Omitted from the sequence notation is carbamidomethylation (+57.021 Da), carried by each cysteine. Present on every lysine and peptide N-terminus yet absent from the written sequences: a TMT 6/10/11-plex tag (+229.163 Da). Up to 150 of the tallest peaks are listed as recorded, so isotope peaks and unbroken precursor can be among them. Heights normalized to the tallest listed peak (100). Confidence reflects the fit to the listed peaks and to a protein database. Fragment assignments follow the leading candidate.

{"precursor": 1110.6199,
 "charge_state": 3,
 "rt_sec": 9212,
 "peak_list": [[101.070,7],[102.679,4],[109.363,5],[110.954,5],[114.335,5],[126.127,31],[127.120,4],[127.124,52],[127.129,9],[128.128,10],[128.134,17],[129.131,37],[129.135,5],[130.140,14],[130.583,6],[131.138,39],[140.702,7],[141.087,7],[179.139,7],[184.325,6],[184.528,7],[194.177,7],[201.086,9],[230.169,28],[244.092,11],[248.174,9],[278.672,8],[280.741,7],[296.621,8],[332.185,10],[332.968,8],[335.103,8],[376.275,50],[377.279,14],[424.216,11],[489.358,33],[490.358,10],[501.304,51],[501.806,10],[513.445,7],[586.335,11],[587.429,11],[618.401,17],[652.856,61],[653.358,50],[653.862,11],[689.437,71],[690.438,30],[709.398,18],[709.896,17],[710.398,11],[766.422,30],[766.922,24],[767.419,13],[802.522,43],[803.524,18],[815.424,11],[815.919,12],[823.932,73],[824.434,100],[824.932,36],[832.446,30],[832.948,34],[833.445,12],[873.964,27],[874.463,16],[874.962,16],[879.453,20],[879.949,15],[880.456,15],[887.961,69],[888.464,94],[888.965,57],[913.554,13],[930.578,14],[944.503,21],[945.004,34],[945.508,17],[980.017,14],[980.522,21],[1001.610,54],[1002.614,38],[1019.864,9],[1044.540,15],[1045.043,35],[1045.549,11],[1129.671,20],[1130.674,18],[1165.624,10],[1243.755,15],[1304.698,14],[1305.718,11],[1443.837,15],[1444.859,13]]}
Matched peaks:
101.070	imm. Q
126.127	reporter
127.120	reporter
127.124	reporter
127.129	reporter
128.128	reporter
128.134	reporter
129.131	reporter
129.135	reporter
130.140	reporter
131.138	reporter
201.086	internal AE
230.169	cleaved tag
244.092	internal DQ
376.275	y1
377.279	y1 isotope
489.358	y2
490.358	y2 isotope
501.304	b5^2
501.806	b5^2 isotope
586.335	b7-H2O^2
587.429	b1
618.401	y3
652.856	b8^2
653.358	b8^2 isotope
653.862	b8^2 2nd isotope
689.437	y4
690.438	y4 isotope
709.398	b9^2
709.896	b9^2 isotope
710.398	b9^2 2nd isotope
766.422	b10^2
766.922	b10^2 isotope
767.419	b10^2 2nd isotope
802.522	y5
803.524	y5 isotope
815.424	b11-NH3^2
815.919	b11-NH3^2 isotope
823.932	b11^2
824.434	b11^2 isotope
824.932	b11^2 2nd isotope
879.453	b12-NH3^2
879.949	b12-NH3^2 isotope
880.456	b12-NH3^2 2nd isotope
887.961	b12^2
888.464	b12^2 isotope
888.965	b12^2 2nd isotope
913.554	y6-NH3
930.578	y6
944.503	b13^2
945.004	b13^2 isotope
945.508	b13^2 2nd isotope
980.017	b14^2
980.522	b14^2 isotope
1044.540	b15^2
1045.043	b15^2 isotope
1045.549	b15^2 2nd isotope
1129.671	y8
1130.674	y8 isotope
1304.698	b8
Top candidate: KLEGDSTDLNDQIAELQAQIAELK (0.99)
Chemical formula: C136[13C]12H248N33[15N]3O49
Theoretical neutral mass: 3328.8335 Da
Intensity explained: 79%
Bonds covered: 17 of 23
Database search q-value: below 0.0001
Source protein: Myosin-9 (MYH9, A0ABI7YXZ1)
Location: 1073-1096
Protein's organism: Felis catus
Order taken from the database: L2-D5, S6-D8, Q17-A18

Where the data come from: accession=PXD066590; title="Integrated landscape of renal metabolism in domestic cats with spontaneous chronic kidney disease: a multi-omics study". This one is from Felis catus. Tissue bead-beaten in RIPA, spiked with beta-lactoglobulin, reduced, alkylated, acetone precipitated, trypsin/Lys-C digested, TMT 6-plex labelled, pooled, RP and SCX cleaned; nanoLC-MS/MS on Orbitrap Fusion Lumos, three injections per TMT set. Experimental condition: material: kidney cortex. The sample was digested using trypsin. Acquired on Orbitrap Fusion Lumos.